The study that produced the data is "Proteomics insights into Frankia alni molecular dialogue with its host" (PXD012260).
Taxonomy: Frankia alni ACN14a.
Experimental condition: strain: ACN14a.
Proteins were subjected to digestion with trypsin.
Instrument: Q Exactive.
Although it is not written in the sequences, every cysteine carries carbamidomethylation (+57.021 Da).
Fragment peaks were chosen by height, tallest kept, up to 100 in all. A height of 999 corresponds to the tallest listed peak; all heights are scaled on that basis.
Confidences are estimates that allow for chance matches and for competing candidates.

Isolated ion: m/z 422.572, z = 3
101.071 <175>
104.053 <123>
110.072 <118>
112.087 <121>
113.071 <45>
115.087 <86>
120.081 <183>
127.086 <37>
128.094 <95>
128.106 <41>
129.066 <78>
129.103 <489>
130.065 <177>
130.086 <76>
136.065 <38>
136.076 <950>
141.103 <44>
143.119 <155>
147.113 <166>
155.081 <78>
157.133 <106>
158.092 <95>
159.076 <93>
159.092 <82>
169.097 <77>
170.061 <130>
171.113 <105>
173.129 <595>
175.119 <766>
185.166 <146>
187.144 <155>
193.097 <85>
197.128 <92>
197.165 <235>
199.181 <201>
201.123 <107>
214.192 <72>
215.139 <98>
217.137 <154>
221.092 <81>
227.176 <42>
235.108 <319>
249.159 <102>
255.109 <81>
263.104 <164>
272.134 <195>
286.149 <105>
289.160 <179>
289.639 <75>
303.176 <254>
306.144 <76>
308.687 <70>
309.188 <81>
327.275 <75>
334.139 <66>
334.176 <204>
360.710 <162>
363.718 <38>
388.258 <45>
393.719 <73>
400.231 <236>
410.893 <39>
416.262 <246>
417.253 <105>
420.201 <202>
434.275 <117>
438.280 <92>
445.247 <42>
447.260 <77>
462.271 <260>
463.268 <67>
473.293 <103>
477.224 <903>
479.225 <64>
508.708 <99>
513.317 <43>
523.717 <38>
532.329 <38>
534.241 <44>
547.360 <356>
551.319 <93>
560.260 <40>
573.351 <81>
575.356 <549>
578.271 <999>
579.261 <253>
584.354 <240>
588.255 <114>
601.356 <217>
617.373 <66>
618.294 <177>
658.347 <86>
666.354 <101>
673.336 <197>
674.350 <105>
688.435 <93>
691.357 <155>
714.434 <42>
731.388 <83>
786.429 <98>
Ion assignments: 175.119 y1 +R, 289.160 y2 +N, 420.201 y3 +M, 477.224 y4 +G, 578.271 y5 +T, 289.639 y5²⁺, 691.357 y6 +L, 462.271 b4, 575.356 b5 +I, 688.435 b6 +L, 158.092 y1-NH3, 272.134 y2-NH3, 560.260 y5-H2O, 786.429 y7-H2O, 393.719 y7-H2O²⁺, 141.103 b3-H2O²⁺, 445.247 b4-NH3, 214.192 a2, 434.275 a4, 547.360 a5, 334.176 internal IGY, 447.260 internal IGYI, 104.053 Imm-M, 112.087 Imm-R-NH3, 136.076 Imm-Y
Possible sequences:
1) KIGYILTGMNR (confidence 99%)
PTMs: none | Calculated mass: 1264.6962 Da | Intensity explained: 42% | Backbone bonds with an ion: 7 of 10 | Taxon: Frankia alni | Order not shown by the fragments: K1-Y4
Probable second peptide in the scan: ARPLYLYAAVK, 3+, precursor 422.25. Ions: 147.113 y1, 388.258 y4, 438.280 b4, 551.319 y5, 714.434 b6